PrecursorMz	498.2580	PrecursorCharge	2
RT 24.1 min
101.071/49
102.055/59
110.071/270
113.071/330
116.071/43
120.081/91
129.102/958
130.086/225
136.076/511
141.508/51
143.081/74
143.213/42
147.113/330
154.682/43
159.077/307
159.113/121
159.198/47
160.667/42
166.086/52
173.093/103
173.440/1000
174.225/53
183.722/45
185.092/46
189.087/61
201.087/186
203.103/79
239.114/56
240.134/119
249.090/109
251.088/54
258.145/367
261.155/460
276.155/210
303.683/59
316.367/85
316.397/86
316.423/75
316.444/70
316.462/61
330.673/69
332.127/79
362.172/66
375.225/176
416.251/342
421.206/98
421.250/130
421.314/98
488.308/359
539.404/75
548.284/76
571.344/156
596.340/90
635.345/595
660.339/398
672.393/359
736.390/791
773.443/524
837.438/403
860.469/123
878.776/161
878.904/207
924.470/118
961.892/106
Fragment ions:
ion	m/z
y1 +K	147.113
y2 +E	276.155
y3 +V	375.225
y4 +L	488.308
y5 +M(+15.99)	635.345
y6 +T	736.390
y7 +T	837.438
y8 +S	924.470
b2 +AS	159.077
y1-18	129.102
y1-17	130.086
y2-18	258.145
y5-64	571.344
y6-64	672.393
y7-64	773.443
y8-64	860.469
int(TM(+15.99)L)	362.172
Imm-E	102.055
What it could be:
1. ASTTM(+15.99)LVEK (prob. 99%)
Elemental formula: C41H74N10O16S; Calculated monoisotopic mass: 994.5005 Da; Precursor error: +1.0 ppm; Explained intensity: 49%; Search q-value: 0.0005; Protein: Transmembrane protein 168 (TMEM168, Q9H0V1); Location: 168-176; Protein's organism: Homo sapiens; Neutral mass: 994.501 Da; Order not shown by the fragments: none

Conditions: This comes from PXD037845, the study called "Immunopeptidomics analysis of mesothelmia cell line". The sample derives from Homo sapiens. Digestion enzyme: none used. Mass spectrometer used: Orbitrap Fusion.